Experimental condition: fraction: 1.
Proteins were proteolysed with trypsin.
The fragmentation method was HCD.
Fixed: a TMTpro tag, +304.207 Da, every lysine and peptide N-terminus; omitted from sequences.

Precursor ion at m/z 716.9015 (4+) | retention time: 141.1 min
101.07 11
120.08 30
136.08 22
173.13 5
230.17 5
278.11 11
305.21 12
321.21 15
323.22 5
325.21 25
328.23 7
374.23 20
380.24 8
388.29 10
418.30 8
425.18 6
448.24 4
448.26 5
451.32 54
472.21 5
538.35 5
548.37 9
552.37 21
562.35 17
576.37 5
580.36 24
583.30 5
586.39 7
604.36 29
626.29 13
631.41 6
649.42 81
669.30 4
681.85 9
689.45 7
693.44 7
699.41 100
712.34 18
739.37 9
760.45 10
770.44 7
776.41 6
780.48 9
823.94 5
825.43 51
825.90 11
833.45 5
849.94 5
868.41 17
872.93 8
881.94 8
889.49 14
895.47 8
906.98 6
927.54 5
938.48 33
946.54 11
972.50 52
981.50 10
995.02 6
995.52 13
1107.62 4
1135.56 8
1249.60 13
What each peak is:
451.32  y1
552.37  y2
649.42  y3
325.21  y3^2
472.21  b1
626.29  b3
739.37  b4
868.41  b5
981.50  b6
881.94  b13^2
938.48  b14^2
995.02  b15^2
631.41  y3-H2O
760.45  y4-NH3
380.24  y4-H2O^2
770.44  b5-H3PO4
776.41  b12-H3PO4^2
872.93  b13-H2O^2
889.49  b14-H3PO4^2
669.30  int. PVM[Oxidation]SHT
101.07  immonium Q
305.21  tag ion
995.52  b15^2 13C
Candidate peptides:
1. S[Phospho]PGLELPVM[Oxidation]SHTILLVQPTK (98%)
Cleavages seen: 11 of 19
Measured neutral mass: 2863.577 Da
Order not shown by the fragments: P2-G3, P7-I13, V16-Q17